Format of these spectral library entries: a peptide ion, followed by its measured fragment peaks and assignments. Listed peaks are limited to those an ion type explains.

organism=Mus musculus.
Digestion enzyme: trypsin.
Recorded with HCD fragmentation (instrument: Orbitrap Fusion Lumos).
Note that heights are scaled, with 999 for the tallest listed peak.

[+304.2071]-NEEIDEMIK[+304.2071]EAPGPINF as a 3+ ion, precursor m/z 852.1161
102.055	82	immonium E
120.081	208	immonium F
155.082	339	PG internal
166.086	84	y1
183.149	503	PI-CO internal
211.144	159	PI internal
245.077	108	DE internal
252.134	208	PGP internal
263.103	217	y2-NH3
268.166	67	GPI internal
280.129	325	y2
305.215	370	tag ion
325.187	187	PIN internal
365.218	408	PGPI internal
382.209	77	GPIN internal
419.257	140	b1
479.262	168	PGPIN internal
490.267	202	y4
546.395	66	IK[+304.2071] internal
547.287	75	y5
548.301	225	b2
562.353	211	K[+304.2071]E internal
627.316	85	y6-NH3
633.389	132	K[+304.2071]EA internal
644.341	999	y6
649.348	71	a3
675.439	82	IK[+304.2071]E internal
677.344	571	b3
715.378	96	y7
790.427	269	b4
806.475	70	EMIK[+304.2071] internal
855.966	359	b9^2
905.455	501	b5
920.488	602	b10^2
920.989	765	b10^2+i
956.006	363	b11^2
956.507	504	b11^2+i
1034.496	517	b6
1165.537	369	b7
1278.624	195	b8
Reliability: 0.99